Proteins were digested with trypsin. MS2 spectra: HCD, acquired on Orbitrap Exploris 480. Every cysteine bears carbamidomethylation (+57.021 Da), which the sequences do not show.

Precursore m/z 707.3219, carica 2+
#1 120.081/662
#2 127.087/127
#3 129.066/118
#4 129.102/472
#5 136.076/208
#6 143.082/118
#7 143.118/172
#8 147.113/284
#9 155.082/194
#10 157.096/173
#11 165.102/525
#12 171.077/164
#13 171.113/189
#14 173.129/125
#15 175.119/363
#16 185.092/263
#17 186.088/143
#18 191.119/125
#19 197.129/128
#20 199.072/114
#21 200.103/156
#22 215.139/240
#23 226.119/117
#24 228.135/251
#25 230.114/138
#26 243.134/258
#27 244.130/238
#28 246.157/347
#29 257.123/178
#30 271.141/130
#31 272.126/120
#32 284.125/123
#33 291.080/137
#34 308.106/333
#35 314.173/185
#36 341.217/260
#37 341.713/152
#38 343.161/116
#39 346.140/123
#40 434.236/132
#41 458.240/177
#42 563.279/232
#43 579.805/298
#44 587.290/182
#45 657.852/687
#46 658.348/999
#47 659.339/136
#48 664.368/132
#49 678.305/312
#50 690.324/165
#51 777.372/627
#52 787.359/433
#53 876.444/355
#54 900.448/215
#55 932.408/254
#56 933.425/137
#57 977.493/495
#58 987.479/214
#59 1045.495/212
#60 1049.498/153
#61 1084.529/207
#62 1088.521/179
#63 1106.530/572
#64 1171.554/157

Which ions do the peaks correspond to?
F immonium 120.08, y7 777.37, y10 1106.53, y9 977.49, y1 175.12, y8 876.44, b2 308.11, y6 678.31, y5 563.28, internal VVD 314.17, y10-H2O 1088.52, y4 434.24

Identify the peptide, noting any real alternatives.
FCETVVDESATR 99%

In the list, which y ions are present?
y1, y4, y5, y6, y7, y8, y9 and y10.

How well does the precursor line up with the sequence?
The calculated m/z is 707.3194, so the error is +3.6 ppm.

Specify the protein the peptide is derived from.
Tr-type G domain-containing protein (SEUCBS140593_000657, A0ABP0ARQ6, Sporothrix eucalyptigena), residues 679 to 690 (not unique: other genes encoding it, 1).

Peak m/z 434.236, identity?
Peak m/z 434.236 -> y4: the last 4 residues (SATR), charge 1+.